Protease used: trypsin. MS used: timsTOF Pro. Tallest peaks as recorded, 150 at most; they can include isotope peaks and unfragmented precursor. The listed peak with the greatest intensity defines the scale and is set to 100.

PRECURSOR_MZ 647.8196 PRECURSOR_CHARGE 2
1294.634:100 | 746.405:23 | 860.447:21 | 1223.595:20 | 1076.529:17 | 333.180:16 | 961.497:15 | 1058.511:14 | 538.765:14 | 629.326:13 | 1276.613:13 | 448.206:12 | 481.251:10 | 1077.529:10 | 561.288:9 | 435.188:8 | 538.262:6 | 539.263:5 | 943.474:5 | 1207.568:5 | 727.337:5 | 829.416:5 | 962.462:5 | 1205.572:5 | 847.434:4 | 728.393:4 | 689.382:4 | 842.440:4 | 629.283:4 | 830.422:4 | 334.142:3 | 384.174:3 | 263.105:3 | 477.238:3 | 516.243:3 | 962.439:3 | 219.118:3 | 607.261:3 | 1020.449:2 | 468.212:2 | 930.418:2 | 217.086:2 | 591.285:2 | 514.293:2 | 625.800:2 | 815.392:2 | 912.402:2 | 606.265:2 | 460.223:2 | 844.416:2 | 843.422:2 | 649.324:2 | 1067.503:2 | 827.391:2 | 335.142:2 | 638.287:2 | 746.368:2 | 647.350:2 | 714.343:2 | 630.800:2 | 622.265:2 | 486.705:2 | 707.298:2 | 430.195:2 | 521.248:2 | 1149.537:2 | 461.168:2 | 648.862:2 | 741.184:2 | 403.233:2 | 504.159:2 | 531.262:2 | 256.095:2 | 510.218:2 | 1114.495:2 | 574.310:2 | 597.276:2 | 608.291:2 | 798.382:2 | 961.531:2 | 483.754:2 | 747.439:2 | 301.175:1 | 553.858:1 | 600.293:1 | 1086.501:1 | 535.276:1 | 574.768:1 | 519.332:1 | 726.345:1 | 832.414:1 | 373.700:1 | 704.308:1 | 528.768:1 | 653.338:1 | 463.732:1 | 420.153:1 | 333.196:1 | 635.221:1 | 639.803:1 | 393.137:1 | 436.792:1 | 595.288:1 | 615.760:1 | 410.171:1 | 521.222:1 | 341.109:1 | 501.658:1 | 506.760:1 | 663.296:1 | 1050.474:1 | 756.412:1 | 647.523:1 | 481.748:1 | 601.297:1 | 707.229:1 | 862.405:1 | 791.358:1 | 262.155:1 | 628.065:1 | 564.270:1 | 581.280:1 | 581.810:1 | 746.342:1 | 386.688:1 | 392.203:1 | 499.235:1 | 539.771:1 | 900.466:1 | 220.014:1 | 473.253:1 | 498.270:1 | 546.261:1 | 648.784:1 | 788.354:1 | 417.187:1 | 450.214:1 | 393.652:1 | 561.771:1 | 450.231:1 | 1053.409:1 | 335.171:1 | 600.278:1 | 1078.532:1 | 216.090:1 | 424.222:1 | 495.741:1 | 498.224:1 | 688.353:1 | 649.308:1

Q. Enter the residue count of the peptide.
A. 12 residues in total.

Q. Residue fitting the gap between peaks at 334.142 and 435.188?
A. Spacing 101.046 -> threonine (T), residue mass 101.048.

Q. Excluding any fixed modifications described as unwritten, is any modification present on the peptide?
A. No modification to report.

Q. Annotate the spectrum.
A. 333.18 y3 +GEK, 448.21 y4 +D, 561.29 y5 +I, 689.38 y6 +K, 746.41 y7 +G, 373.70 y7 2+, 860.45 y8 +N, 961.50 y9 +T, 481.25 y9 2+, 1076.53 y10 +D, 538.77 y10 2+, 1223.60 y11 +F, 334.14 b3 +AFD, 435.19 b4 +T, 847.43 b8, 424.22 b8 2+, 962.46 b9 +D, 574.77 b11 2+ +GE, 430.20 y4-H2O, 728.39 y7-H2O, 842.44 y8-H2O, 843.42 y8-NH3, 943.47 y9-H2O, 1058.51 y10-H2O, 1205.57 y11-H2O, 829.42 b8-H2O, 1294.63 parent, 263.11 internal FD, 335.14 b3 13C, 539.26 y10 2+ 13C, 830.42 b8-H2O 13C, 1077.53 y10 13C, 1078.53 y10 13C2

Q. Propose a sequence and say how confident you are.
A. AFDTNGKIDGEK [near certain, 99%]